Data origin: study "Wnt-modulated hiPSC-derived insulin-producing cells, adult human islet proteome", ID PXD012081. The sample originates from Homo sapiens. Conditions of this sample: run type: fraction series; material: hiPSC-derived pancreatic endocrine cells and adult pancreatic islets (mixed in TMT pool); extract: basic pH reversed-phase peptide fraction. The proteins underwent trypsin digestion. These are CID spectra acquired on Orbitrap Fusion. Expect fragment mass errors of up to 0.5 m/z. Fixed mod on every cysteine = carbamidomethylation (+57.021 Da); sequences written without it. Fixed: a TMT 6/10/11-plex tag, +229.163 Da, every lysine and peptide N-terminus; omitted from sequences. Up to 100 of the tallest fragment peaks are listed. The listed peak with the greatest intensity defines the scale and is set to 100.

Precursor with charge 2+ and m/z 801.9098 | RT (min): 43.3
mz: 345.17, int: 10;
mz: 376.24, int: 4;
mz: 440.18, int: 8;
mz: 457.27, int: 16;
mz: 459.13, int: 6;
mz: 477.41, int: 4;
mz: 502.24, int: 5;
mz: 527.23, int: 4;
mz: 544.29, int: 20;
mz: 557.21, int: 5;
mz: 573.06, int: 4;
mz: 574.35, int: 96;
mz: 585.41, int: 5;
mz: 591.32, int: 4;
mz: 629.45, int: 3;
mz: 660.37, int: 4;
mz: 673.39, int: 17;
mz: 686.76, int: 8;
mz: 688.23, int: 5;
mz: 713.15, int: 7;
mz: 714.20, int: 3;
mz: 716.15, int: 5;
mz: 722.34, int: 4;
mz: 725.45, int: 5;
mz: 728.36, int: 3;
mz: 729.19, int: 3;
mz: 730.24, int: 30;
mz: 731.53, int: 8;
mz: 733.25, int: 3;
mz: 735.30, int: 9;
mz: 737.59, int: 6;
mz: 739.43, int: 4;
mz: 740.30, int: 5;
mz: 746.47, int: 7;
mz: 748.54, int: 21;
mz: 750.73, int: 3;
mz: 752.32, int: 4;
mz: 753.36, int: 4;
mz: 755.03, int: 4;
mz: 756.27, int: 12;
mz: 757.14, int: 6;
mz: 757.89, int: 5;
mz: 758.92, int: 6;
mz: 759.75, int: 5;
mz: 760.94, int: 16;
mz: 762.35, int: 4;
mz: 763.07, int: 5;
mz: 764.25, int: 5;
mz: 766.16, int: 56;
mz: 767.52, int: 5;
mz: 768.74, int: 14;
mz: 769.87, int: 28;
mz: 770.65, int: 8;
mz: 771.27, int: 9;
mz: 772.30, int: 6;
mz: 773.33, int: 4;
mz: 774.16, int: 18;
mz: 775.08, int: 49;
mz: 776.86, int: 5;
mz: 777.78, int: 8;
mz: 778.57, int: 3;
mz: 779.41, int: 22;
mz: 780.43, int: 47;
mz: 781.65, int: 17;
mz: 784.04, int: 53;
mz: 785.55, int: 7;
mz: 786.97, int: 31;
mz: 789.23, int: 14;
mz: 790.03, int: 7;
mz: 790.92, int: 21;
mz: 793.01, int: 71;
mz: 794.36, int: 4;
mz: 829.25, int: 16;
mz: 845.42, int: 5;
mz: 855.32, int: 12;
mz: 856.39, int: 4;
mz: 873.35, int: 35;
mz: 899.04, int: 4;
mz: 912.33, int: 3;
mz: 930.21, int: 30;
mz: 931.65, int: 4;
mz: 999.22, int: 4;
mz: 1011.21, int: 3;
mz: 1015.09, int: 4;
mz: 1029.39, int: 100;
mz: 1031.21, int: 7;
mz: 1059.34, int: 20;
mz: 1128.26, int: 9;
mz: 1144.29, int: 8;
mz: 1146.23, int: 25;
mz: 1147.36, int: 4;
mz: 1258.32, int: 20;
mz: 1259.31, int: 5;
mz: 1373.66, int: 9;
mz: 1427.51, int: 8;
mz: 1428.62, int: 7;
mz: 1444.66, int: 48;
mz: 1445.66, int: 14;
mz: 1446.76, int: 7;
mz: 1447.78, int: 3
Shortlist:
- DNDVTVWSPQGR, probability 99%
Mods: only the fixed ones
Elemental formula: C66[13C]4H108N19[15N]O23
Monoisotopic mass: 1601.8001 Da
Explained intensity: 45%
Bonds covered: 8 of 11
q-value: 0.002
Protein: Proteasome subunit alpha type-1 (PSMA1, P25786)
Position in protein: 7-18
Observed mass: 1601.805 Da
Cleavage: one end was not made by the enzyme
Residues the ladder does not order: P9-R12
Assignments: 345.17 -> b1+; 440.18 -> y4-NH3+; 457.27 -> y4+; 459.13 -> b2+; 544.29 -> y5+; 557.21 -> b3-NH3+; 574.35 -> b3+; 673.39 -> b4+; 713.15 -> y6-NH3+; 714.20 -> y6-NH3+ 13C; 730.24 -> y6+; 756.27 -> b5-H2O+; 774.16 -> b5+; 793.01 -> precursor-H2O++; 829.25 -> y7+; 855.32 -> b6-H2O+; 873.35 -> b6+; 912.33 -> y8-H2O+; 930.21 -> y8+; 1029.39 -> y9+; 1059.34 -> b7+; 1128.26 -> b8-H2O+; 1144.29 -> y10+; 1146.23 -> b8+; 1147.36 -> b8+ 13C; 1258.32 -> y11+; 1259.31 -> y11+ 13C